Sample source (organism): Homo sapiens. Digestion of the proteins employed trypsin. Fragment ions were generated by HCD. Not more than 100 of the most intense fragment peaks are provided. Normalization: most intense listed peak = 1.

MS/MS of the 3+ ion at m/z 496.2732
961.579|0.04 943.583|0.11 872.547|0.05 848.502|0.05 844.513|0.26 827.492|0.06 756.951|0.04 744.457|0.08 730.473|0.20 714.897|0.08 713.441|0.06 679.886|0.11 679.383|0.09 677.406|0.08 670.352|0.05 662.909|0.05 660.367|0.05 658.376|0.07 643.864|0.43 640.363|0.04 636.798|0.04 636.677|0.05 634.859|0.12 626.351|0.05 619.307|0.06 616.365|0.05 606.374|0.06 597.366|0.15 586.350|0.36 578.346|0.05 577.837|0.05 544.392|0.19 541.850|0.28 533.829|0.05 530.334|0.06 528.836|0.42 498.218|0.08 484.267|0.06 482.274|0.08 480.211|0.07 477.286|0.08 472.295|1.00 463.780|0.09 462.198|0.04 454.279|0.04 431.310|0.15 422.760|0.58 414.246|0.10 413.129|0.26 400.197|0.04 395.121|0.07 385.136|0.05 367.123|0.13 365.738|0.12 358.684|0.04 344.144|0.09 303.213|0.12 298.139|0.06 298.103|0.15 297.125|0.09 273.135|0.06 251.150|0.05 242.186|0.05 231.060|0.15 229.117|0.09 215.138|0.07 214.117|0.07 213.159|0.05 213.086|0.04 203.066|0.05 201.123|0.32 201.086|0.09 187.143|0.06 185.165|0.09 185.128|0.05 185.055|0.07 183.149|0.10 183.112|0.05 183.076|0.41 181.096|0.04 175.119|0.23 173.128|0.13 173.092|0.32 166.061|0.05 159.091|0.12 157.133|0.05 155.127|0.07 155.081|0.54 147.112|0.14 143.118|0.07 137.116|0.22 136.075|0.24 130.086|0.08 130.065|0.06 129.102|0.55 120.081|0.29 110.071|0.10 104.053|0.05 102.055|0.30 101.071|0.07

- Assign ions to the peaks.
  175.12 [y1 +R], 303.21 [y2 +K], 431.31 [y3 +K], 544.39 [y4 +L], 730.47 [y5 +W], 365.74 [y5^2], 844.51 [y6 +N], 422.76 [y6^2], 943.58 [y7 +V], 472.30 [y7^2], 528.84 [y8^2 +I], 586.35 [y9^2 +D], 643.86 [y10^2 +D], 679.38 [y11^2 +A], 201.09 [b2 +EA], 713.44 [y5-NH3], 827.49 [y6-NH3], 414.25 [y6-NH3^2], 463.78 [y7-NH3^2], 577.84 [y9-NH3^2], 634.86 [y10-H2O^2], 183.08 [b2-H2O], 298.10 [b3-H2O], 413.13 [b4-H2O], 102.06 [a1], 173.09 [a2], 185.17 [internal IV-CO], 201.12 [internal DI-CO], 203.07 [internal DD-CO], 213.16 [internal IV], 214.12 [internal VN], 229.12 [internal DI], 231.06 [internal DD], 242.19 [internal LK], 344.14 [internal DDI], 400.20 [internal VNW], 159.09 [Imm-W], 679.89 [y11^2+i]

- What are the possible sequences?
  1. EADDIVNWLKKR, 99%

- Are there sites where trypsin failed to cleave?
  2 in total, after K10 and K11.

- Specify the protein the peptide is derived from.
  Protein disulfide-isomerase (P4HB, P07237), residues 121 to 132.

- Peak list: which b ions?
  b2.